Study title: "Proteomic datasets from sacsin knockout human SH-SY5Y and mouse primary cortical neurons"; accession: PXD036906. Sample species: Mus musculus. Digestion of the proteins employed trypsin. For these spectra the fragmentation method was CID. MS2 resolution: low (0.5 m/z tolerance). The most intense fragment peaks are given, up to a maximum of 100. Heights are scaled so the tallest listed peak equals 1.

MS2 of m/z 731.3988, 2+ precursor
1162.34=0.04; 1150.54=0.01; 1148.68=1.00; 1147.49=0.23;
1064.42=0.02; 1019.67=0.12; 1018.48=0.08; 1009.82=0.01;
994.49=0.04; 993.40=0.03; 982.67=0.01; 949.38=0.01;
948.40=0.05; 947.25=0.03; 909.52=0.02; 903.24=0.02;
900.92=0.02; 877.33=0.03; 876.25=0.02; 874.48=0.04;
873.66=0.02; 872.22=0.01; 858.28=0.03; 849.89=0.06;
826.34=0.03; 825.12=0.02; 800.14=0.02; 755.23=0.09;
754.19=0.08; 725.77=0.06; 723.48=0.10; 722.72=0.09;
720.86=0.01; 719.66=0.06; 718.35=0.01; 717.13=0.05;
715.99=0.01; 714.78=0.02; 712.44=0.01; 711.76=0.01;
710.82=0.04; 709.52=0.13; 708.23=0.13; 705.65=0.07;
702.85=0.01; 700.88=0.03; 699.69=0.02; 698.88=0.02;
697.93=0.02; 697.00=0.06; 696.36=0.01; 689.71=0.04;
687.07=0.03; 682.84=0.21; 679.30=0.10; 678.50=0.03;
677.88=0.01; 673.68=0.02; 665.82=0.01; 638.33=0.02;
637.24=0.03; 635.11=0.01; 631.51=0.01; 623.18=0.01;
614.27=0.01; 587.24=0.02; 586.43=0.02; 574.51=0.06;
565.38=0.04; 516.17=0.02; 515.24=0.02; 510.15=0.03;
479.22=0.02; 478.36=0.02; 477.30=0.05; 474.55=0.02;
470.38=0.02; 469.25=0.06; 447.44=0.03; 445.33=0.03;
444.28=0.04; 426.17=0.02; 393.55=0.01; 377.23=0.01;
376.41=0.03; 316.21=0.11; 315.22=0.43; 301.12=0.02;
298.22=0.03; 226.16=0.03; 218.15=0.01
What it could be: {"[TMT6plex]-APAPAAPAAAEPQA": "99%"}
Modifications: a TMT 6/10/11-plex tag on the N-terminus | Elemental formula: C62[13C]4H105N16[15N]O20 | Calculated mass: 1460.7826 Da | Error: +0.3 ppm | Explained intensity: 24% | Bond coverage: 6 of 13 | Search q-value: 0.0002 | Protein: Brain acid soluble protein 1 (Basp1, Q91XV3) | Position in protein: 196-209 | Protein's organism: Mus musculus | Precursor neutral mass: 1460.783 Da | Specificity: one end was not made by the enzyme | Order taken from the database: P2-A3, P4-A5, P7-A10, P12-A14
Peak assignments:
- y3, 315.22
- y4, 444.28
- y8, 754.19
- y11, 993.40
- b1, 301.12
- b3, 469.25
- b5, 637.24
- b6, 708.23
- b10, 1018.48
- b11, 1147.49
- b8-18, 858.28
- b3 isotope, 470.38